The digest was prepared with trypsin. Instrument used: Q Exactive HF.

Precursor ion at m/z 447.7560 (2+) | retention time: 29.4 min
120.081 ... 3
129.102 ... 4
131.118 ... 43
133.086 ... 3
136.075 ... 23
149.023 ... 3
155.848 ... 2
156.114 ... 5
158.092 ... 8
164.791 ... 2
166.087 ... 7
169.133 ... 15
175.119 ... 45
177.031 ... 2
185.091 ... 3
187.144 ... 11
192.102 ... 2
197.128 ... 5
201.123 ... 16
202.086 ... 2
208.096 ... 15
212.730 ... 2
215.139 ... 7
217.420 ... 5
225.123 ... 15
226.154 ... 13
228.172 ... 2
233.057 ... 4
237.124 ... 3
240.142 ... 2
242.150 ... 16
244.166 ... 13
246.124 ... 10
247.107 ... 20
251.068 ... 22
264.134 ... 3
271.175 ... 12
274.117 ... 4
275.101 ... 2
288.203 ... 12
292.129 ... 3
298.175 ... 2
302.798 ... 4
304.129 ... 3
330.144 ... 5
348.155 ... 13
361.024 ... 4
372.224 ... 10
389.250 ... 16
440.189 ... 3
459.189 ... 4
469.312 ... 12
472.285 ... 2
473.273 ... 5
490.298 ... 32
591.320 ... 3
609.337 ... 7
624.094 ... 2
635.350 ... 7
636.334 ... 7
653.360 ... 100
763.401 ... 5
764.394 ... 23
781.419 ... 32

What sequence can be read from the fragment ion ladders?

Precursor (2+) at m/z 447.7560: neutral mass 893.497 Da.

With water plus a proton (19.018) as the starting point, the y ladder from the C-terminus reads:
y1 175.119: +156.101 = R
y2 288.203: +113.084 = L/I
y3 389.250: +101.047 = T
y4 490.298: +101.048 = T
y5 653.360: +163.062 = Y
y6 781.419: +128.059 = Q
MH+ minus the last y ion: 113.09 = L/I

Record: peptide IQYTTLR, matched; mass 893.497 Da, calculated. Caveat: nothing in these steps tells L from I.

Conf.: very strong, 99%
Peak assignments: 136.075 Y immonium, 158.092 y1-NH3, 175.119 y1, 187.144 int(TL-CO), 197.128 int(TL-H2O), 215.139 int(TL), 225.123 b2-NH3, 242.150 b2, 264.134 int(QY-CO), 271.175 y2-NH3, 288.203 y2, 292.129 int(QY), 372.224 y3-NH3, 389.250 y3, 472.285 y4-H2O, 473.273 y4-NH3, 490.298 y4, 635.350 y5-H2O, 636.334 y5-NH3, 653.360 y5, 763.401 y6-H2O, 764.394 y6-NH3, 781.419 y6